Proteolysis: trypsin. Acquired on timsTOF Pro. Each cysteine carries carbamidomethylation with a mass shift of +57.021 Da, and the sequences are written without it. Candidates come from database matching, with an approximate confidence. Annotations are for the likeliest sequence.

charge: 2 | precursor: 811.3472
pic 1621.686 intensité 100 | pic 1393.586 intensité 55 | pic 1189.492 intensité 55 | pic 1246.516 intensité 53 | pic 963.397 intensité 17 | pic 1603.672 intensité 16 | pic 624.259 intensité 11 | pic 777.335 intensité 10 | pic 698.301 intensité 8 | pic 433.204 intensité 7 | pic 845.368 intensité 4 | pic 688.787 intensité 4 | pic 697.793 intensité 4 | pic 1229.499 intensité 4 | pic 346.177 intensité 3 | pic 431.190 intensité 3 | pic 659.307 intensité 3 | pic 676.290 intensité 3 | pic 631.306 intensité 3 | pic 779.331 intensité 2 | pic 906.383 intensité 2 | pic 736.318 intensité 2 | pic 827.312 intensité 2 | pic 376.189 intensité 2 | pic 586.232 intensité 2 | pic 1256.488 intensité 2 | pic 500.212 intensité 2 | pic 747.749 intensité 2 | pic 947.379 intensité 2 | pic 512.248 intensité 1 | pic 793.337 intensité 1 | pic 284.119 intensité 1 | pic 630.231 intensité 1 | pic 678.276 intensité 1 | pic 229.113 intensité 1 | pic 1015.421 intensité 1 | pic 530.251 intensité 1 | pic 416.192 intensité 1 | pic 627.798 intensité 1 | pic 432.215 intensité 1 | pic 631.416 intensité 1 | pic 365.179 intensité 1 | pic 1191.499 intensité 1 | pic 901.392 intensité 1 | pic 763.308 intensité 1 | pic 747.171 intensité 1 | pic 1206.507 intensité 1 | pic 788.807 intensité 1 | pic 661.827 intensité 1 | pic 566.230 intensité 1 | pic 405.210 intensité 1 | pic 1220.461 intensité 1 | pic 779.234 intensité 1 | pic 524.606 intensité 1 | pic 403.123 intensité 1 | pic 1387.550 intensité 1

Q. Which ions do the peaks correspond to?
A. y3 +QER = 432.215; y5 +DE = 676.290; y6 +T = 777.335; y7 +E = 906.383; y8 +G = 963.397; y10 +PE = 1189.492; y11 +G = 1246.516; y12 +F = 1393.586; b3 +DLF = 376.189; b4 +G = 433.204; b5 +P = 530.251; b6 +E = 659.307; b8 +GE = 845.368; y11-NH3 = 1229.499; y12-NH3++ = 688.787; b5-H2O = 512.248; b7-H2O = 698.301; a4 = 405.210; a6 = 631.306; parent = 1621.686; FGPE internal = 431.190

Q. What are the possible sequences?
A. DLFGPEGETDEQER
Probability: 99%

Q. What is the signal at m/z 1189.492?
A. The annotation at m/z 1189.492 is y10, which stands for the last 10 residues (PEGETDEQER), charge 1+.